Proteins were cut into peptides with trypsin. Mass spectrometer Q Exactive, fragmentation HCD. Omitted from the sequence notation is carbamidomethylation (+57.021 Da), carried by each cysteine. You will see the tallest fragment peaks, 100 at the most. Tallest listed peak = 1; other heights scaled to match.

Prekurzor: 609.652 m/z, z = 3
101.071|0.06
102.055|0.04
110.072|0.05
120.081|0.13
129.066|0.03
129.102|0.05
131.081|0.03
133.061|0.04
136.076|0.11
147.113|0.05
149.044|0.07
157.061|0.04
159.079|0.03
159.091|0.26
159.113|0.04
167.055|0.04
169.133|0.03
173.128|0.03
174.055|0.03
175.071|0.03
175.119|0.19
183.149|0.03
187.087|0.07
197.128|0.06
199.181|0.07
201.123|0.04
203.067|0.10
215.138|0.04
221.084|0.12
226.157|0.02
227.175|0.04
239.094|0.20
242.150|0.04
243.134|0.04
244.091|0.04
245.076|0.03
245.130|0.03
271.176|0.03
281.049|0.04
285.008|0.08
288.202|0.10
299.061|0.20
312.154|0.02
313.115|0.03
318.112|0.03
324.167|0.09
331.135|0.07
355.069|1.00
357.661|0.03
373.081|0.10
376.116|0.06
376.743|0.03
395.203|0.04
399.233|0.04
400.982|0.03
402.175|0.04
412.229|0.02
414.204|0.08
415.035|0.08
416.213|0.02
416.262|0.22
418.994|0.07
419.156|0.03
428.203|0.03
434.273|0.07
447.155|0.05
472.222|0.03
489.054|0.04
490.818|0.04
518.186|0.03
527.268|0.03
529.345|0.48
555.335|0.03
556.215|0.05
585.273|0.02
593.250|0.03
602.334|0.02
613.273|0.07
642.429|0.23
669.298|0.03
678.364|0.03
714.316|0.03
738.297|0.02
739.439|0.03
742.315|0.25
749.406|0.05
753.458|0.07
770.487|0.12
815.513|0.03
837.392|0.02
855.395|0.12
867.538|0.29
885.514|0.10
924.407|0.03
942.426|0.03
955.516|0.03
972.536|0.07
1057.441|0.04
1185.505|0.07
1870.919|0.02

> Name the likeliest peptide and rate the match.
- SVHAW[Dioxidation]EISDQLLQIR (90%)

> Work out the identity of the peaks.
m/z 101.071: imm Q
m/z 102.055: imm E
m/z 110.072: imm H
m/z 159.091: imm W
m/z 159.113: a2
m/z 175.119: y1
m/z 271.176: y2-NH3
m/z 288.202: y2
m/z 324.167: b3
m/z 395.203: b4
m/z 399.233: y3-NH3
m/z 416.262: y3
m/z 419.156: internal AW[Dioxidation]E
m/z 428.203: b7++
m/z 529.345: y4
m/z 556.215: internal HAW[Dioxidation]E
m/z 585.273: a5
m/z 613.273: b5
m/z 642.429: y5
m/z 714.316: a6
m/z 742.315: b6
m/z 753.458: y6-NH3
m/z 770.487: y6
m/z 837.392: b7-H2O
m/z 855.395: b7
m/z 885.514: y7
m/z 942.426: b8
m/z 955.516: y8-NH3

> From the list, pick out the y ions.
y1, y2, y3, y4, y5, y6 and y7.

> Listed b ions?
b3, b4, b5, b6, b7 and b8.

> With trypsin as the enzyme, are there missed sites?
None were missed.